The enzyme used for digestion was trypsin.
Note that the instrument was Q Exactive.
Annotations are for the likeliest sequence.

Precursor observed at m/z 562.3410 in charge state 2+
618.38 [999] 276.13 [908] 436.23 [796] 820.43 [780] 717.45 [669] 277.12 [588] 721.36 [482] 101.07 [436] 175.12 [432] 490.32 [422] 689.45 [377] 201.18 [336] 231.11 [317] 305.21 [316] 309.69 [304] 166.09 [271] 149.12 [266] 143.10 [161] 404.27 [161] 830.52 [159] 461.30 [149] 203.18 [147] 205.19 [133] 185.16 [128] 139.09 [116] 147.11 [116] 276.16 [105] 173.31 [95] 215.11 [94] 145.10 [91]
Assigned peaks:
ion	m/z
y1 +F	166.09
b2 +K[iTRAQ8plex]G	490.32
b3 +Q	618.38
b4 +V	717.45
b5 +I	830.52
y2-H2O	276.13
y2-NH3	277.12
immonium Q	101.07
intact tag	305.21
Call: K[iTRAQ8plex]GQVIQF (confidence 0.80)